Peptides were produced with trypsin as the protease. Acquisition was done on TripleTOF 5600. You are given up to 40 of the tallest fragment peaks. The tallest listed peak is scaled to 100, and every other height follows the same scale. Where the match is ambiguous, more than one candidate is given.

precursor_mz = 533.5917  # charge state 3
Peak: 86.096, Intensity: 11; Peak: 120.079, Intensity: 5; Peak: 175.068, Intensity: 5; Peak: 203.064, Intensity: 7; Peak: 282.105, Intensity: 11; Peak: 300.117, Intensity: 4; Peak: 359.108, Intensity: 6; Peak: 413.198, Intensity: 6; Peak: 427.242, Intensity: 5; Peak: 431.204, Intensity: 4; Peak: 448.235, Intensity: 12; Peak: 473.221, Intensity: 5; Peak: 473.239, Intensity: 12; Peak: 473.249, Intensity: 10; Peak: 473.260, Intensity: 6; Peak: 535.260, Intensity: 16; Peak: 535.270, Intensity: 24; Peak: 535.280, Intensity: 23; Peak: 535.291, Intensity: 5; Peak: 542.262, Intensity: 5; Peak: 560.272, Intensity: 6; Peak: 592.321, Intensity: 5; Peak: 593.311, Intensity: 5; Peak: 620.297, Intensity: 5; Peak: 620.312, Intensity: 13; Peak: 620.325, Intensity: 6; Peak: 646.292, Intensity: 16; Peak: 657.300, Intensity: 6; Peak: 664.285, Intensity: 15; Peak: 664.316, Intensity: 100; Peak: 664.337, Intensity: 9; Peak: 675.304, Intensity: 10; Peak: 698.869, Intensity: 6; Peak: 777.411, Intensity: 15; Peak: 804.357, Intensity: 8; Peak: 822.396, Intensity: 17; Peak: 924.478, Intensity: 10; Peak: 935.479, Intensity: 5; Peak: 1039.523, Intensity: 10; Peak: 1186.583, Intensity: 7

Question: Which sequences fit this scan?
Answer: DSPLFDFIESC(+57.02)LR, 99%

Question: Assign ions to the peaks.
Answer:
m/z 86.096: imm(L/I)
m/z 120.079: imm(F)
m/z 175.068: a(2)
m/z 203.064: b(2)
m/z 282.105: b(3)-H2O
m/z 300.117: b(3)
m/z 413.198: b(4)
m/z 431.204: y(3)-NH3
m/z 448.235: y(3)
m/z 473.239: internal PLFD
m/z 535.270: y(4)
m/z 542.262: b(5)-H2O
m/z 560.272: b(5)
m/z 620.312: internal PLFDF
m/z 646.292: y(5)-H2O
m/z 657.300: b(6)-H2O
m/z 664.316: y(5)
m/z 675.304: b(6)
m/z 804.357: b(7)-H2O
m/z 924.478: y(7)